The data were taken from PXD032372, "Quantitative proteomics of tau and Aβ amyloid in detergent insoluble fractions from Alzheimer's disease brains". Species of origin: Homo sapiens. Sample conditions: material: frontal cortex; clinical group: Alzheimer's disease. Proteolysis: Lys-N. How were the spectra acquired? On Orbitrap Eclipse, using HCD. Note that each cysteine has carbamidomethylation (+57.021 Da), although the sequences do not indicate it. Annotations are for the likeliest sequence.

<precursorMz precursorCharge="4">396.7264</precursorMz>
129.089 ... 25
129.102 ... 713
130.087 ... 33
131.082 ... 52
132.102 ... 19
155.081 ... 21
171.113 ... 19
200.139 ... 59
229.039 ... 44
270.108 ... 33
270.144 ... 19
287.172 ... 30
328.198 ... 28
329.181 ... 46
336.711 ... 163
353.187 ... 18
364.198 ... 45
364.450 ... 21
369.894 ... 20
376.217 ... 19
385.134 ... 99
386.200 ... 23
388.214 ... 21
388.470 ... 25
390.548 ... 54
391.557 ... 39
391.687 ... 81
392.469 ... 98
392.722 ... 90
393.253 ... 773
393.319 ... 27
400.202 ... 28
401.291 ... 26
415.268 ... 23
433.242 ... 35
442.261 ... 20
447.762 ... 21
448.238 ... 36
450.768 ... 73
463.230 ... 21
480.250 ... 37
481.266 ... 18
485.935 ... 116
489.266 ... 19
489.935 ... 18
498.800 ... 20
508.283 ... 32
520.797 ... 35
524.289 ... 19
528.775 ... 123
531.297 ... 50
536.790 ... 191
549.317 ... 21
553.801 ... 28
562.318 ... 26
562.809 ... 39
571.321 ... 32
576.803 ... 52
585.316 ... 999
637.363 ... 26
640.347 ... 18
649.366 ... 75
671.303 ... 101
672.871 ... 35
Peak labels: 132.102 [y1]; 401.291 [y3]; 393.253 [y6++]; 450.768 [y7++]; 508.283 [y8++]; 536.790 [y9++]; 585.316 [y10++]; 390.548 [y10+++]; 649.366 [y11++]; 433.242 [y11+++]; 485.935 [y13+++]; 287.172 [b3]; 415.268 [b4]; 400.202 [b8++]; 576.803 [y10-NH3++]; 270.144 [b3-NH3]; 391.687 [b8-NH3++]; 392.469 [p-NH3++++]; 155.081 [PG internal]; 200.139 [AK internal]; 270.108 [PGD internal]; 385.134 [PGDD internal]; 392.722 [p-NH3++++ isotope]
Likeliest peptide: KSAKPGDDVRERII (99%)
PTMs: none | Calculated mass: 1582.8791 Da | Precursor mass error: -1.6 ppm | Intensity explained: 58% | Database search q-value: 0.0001 | Protein: Succinyl-CoA:3-ketoacid coenzyme A transferase 1, mitochondrial (OXCT1, P55809) | Order not fixed by the main ion series: S2-A3, V9-E11, R12-I13